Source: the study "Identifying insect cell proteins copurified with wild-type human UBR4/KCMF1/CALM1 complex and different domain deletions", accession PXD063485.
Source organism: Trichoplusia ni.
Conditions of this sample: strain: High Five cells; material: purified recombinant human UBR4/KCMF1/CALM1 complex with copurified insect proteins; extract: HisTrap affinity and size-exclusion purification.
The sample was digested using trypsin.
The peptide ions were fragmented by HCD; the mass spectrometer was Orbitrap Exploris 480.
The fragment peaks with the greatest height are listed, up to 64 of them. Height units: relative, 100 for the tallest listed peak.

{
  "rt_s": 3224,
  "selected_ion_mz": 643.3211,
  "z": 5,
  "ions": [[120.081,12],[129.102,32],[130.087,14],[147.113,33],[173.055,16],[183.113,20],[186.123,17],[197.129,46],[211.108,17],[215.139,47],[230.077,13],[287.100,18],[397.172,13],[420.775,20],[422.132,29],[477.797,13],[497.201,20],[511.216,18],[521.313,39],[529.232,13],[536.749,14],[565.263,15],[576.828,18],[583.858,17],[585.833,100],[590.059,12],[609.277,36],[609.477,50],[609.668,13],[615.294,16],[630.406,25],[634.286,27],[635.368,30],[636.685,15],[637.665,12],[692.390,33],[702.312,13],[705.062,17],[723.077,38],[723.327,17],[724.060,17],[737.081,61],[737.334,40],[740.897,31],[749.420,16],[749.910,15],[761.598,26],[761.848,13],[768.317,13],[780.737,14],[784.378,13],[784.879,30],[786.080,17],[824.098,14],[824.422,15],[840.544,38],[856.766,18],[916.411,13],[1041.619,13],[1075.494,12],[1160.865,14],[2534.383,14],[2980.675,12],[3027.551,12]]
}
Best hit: EIGDNVDNGETNKDTLNNVESNPIAQRKK (almost certain, 99%)
Modifications: none | Explained intensity: 42% | Protein match: Remodeling and spacing factor 1-like (LOC113497447, A0A7E5VXF6) | Organism: Trichoplusia ni
Annotated peaks: 585.833 [y10++]; 215.139 [a2+]; 521.313 [y9++]; 840.544 [y7+]; 147.113 [y1+]; 692.390 [y12++]; 129.102 [y1-H2O+]; 740.897 [y13-NH3++]; 635.368 [y11++]; 630.406 [y5+]; 420.775 [y7++]; 511.216 [b5-H2O+]; 576.828 [y10-H2O++]; 287.100 [int GDN]; 786.080 [y21+++]; 724.060 [y19+++]; 824.098 [y22+++]; 130.087 [y1-NH3+]; 477.797 [y8++]; 397.172 [b4-H2O+]; 1041.619 [y9+]; 609.668 [y16+++]; 529.232 [b5+]